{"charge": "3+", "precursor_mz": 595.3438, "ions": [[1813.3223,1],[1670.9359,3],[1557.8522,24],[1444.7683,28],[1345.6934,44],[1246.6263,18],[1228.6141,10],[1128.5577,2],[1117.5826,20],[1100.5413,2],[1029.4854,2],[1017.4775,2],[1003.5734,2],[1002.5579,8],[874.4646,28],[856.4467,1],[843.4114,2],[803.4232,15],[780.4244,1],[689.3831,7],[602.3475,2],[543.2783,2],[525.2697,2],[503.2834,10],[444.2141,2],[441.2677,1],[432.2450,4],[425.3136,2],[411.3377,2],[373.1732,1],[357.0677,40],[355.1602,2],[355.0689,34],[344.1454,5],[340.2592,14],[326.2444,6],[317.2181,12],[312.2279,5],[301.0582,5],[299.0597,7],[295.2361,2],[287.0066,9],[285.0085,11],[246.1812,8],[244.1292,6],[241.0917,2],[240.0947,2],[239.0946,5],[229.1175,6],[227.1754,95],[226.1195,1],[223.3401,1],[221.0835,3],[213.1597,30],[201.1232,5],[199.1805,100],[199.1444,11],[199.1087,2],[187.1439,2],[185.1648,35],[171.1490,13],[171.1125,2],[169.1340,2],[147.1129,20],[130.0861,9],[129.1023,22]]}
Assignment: ILIVVEDKANSVADAVK
Confidence: 99%
PTMs: none; Chemical formula: C79H138N20O26; Mass error: +0.3 ppm; Matched intensity: 81%; Bond coverage: 16 of 16; Protein: Putative aspartokinase (NVIE_021110, A0A060HLL3); Species: Nitrososphaera viennensis; Stretches of unproven order: none
Peak identities: 199.1805 (a2) | 227.1754 (b2) | 1345.6934 (y13) | 185.1648 (int(IV-28)) | 213.1597 (int(IV)) | 1444.7683 (y14) | 874.4646 (y9) | 1557.8522 (y15) | 129.1023 (y1-18) | 1117.5826 (y11) | 147.1129 (y1) | 1246.6263 (y12) | 803.4232 (y8) | 340.2592 (b3) | 171.1490 (int(VV-28)) | 317.2181 (y3) | 199.1444 (int(VV)) | 503.2834 (y5) | 1228.6141 (y12-18) | 130.0861 (y1-17) | 1002.5579 (y10) | 246.1812 (y2) | 689.3831 (y7) | 326.2444 (int(LIV)) | 229.1175 (int(VE)) | 244.1292 (int(DK)) | 344.1454 (int(VED)) | 201.1232 (int(VE-28)) | 312.2279 (int(IVV)) | 432.2450 (y4) | 1670.9359 (y16) | 425.3136 (int(LIVV)) | 602.3475 (y6) | 171.1125 (int(VA)) | 355.1602 (int(EDK-18)) | 373.1732 (int(EDK)) | 856.4467 (y9-18) | 441.2677 (int(IVVE))

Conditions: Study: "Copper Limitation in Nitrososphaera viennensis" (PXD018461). The sample under study is from Nitrososphaera viennensis EN76. Conditions of this sample: strain: EN76; material: cells; treatment: copper limitation (TETA chelator); time: 13 days; extract: TRIzol protein extract. Enzyme: trypsin. Acquired on Q Exactive Plus. Note that fragments of known charge are reported as if singly charged.